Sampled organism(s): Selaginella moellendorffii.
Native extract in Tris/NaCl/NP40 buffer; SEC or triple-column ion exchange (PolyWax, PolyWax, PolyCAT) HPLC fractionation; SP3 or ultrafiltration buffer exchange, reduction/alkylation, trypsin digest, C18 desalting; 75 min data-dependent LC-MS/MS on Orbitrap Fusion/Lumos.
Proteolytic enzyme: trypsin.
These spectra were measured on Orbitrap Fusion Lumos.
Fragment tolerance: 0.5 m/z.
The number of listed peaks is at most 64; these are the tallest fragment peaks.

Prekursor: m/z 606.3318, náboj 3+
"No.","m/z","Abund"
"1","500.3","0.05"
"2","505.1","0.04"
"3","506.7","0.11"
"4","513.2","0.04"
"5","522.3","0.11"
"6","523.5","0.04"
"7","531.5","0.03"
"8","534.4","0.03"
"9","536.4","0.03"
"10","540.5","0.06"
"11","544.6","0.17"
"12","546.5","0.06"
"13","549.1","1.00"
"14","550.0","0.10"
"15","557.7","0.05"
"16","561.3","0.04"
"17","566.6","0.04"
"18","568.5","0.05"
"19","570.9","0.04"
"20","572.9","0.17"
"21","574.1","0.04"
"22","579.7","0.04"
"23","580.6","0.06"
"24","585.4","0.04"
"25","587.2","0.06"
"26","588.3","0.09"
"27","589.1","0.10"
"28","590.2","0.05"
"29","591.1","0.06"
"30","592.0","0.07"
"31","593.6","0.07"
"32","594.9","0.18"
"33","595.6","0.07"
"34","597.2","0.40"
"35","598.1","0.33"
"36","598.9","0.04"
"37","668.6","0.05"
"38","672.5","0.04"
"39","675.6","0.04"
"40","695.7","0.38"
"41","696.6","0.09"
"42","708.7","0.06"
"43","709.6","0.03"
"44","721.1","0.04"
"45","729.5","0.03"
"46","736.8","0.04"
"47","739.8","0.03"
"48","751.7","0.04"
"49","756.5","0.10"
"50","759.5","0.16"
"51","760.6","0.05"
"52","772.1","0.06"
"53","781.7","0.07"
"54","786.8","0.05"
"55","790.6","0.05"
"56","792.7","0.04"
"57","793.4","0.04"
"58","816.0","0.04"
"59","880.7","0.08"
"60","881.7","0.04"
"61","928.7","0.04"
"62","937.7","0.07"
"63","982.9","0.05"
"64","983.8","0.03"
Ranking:
1. GEIKPLLEFDEAATKR (0.90)
PTMs: none; Share of listed intensity explained: 14%; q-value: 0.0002; Source protein: Uncharacterized protein (SELMODRAFT_153968, D8S0R8); Taxon: Selaginella moellendorffii; Order taken from the database: G1-E2, P5-R16
Assigned peaks: 506.7 is y13 3+, 544.6 is y14 3+, 695.7 is y12 2+, 759.5 is y13 2+